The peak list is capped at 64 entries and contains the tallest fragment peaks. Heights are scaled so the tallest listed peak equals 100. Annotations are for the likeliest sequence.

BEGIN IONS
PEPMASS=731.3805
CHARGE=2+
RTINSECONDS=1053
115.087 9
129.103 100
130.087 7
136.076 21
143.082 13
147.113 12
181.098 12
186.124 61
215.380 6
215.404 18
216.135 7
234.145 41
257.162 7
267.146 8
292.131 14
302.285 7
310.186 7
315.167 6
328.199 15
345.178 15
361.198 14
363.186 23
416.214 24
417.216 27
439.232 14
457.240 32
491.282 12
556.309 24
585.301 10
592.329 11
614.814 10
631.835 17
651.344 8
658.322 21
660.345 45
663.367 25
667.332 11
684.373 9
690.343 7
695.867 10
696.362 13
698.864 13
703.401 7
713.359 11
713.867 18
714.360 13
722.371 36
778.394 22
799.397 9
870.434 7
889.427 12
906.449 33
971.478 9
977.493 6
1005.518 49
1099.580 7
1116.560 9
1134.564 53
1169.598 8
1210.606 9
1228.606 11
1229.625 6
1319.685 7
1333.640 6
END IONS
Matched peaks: 147.113 y1; 234.145 y2; 363.186 y3; 491.282 y4; 592.329 y5; 663.367 y6; 778.394 y7; 906.449 y8; 1005.518 y9; 1134.564 y10; 631.835 y11(2+); 1319.685 y12; 660.345 y12(2+); 695.867 y13(2+); 143.082 b2; 328.199 b4; 457.240 b5; 556.309 b6; 684.373 b7; 799.397 b8; 870.434 b9; 971.478 b10; 1099.580 b11; 1228.606 b12; 614.814 b12(2+); 658.322 b13(2+); 129.103 y1-H2O; 130.087 y1-NH3; 216.135 y2-H2O; 345.178 y3-H2O; 889.427 y8-NH3; 1116.560 y10-H2O; 651.344 y12-H2O(2+); 310.186 b4-H2O; 439.232 b5-H2O; 667.332 b7-NH3; 1210.606 b12-H2O; 115.087 a2; 722.371 precursor-H2O(2+); 186.124 internal GK; 257.162 internal AGK; 315.167 internal GKE; 416.214 internal DATK
Top candidate: AAGKEVQDATKESK
How sure: high
Next best: none in contention
PTMs: none
Theoretical neutral mass: 1460.7471 Da
Precursor error: -0.4 ppm
Matched intensity: 78%
Backbone bonds with an ion: 13 of 13
Protein: Uncharacterized protein (Esi_0011_0154, D8LCQ4)
Position in protein: 398-411
Species: Ectocarpus siliculosus
Neutral mass: 1460.746 Da
Residues whose order the peaks leave open: none

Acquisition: This one is from Ectocarpus siliculosus. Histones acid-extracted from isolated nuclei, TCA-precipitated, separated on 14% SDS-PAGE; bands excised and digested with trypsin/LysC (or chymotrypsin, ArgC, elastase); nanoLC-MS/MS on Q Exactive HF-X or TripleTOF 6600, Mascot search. Sample details: strain: Ec32; material: histones from isolated nuclei; extract: acid-extracted histones, SDS-PAGE gel band, protease digest. Proteins were digested with trypsin. Measured on Q Exactive HF-X (HCD).